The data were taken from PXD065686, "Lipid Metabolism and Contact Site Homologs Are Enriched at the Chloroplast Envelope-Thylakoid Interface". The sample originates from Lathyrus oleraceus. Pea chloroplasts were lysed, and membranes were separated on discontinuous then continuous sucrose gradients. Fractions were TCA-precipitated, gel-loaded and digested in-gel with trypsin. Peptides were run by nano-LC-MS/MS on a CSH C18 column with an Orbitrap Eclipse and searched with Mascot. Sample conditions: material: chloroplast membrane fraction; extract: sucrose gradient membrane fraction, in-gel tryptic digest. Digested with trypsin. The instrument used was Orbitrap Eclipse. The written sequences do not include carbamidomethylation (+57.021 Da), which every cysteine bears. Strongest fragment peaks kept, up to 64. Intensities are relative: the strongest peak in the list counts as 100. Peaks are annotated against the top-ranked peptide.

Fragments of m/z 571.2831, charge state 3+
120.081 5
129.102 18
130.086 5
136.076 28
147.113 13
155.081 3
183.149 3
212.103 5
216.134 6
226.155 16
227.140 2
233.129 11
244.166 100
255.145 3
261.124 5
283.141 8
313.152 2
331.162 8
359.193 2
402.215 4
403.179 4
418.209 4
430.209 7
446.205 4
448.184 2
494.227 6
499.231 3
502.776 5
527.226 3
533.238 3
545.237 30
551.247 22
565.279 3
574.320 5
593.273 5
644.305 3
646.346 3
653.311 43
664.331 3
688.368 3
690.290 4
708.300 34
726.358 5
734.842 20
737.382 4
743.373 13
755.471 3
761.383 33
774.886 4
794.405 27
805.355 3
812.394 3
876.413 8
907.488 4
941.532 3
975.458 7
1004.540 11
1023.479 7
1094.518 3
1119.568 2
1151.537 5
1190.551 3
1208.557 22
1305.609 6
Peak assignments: {"Imm-F": 120.081, "y1-H2O": 129.102, "y1-NH3": 130.086, "Imm-Y": 136.076, "y1": 147.113, "internal PG": 155.081, "internal PGG": 212.103, "internal SK": 216.134, "y2-H2O": 226.155, "y2-NH3": 227.140, "a2": 233.129, "y2": 244.166, "b2": 261.124, "internal PGGA": 283.141, "internal SKD-H2O": 313.152, "internal SKD": 331.162, "y3": 359.193, "a5": 418.209, "internal PGGAF": 430.209, "b5": 446.205, "internal YSKD": 494.227, "y9²⁺": 502.776, "internal PGGAFD": 545.237, "p-H2O³⁺": 565.279, "y5": 574.320, "b6": 593.273, "b7-H2O": 690.290, "b7": 708.300, "y14²⁺": 726.358, "b14²⁺": 734.842, "y6": 737.382, "y15²⁺": 774.886, "y7": 794.405, "b8": 805.355, "y8": 907.488, "b10": 975.458, "y9": 1004.540, "y10": 1119.568}
Best match: YPGGAFDPLGYSKDPK - near certain
Chemical formula: C80H114N18O24
Theoretical neutral mass: 1710.8253 Da
Explained intensity: 67%
Bond coverage: 12 of 15
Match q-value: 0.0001
Neutral mass: 1710.827 Da
Stretches of unproven order: G3-A5, S12-K13